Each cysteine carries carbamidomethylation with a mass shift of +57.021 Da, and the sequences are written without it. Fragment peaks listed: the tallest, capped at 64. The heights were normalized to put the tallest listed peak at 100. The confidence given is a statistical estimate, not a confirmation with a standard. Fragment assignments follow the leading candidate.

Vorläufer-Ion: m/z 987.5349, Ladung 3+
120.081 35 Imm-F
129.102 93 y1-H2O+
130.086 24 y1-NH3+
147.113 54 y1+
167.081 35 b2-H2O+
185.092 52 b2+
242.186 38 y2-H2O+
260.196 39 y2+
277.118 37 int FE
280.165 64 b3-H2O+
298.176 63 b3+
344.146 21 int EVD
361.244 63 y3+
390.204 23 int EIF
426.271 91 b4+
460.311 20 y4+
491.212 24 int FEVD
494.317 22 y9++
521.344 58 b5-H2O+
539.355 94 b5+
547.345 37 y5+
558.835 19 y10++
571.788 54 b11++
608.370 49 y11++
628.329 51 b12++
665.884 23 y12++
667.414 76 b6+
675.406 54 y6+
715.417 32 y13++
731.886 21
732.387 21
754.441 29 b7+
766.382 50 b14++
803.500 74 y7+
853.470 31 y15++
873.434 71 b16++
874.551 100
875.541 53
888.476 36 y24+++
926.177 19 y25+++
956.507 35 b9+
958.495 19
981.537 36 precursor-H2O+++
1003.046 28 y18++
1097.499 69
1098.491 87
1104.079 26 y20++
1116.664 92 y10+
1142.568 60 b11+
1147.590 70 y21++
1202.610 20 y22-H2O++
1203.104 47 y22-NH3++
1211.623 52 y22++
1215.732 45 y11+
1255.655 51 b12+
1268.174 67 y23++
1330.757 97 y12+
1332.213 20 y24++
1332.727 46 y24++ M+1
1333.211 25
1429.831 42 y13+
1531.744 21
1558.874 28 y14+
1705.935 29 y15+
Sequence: PSIKLQSSDGEIFEVDVEIAKQSVTIK
Posterior probability: 99%
Other contenders: -
PTMs: none
Precursor mass error: +2.5 ppm
Explained intensity: 86%
Protein: S-phase kinase-associated protein 1 (SKP1, P63208)
Position in protein: 2-28
Residues the ladder does not order: P1-S2, S8-D9, G10-E11, I19-A20

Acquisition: The biological material was derived from Homo sapiens. enzyme=trypsin. Which fragmentation method? HCD.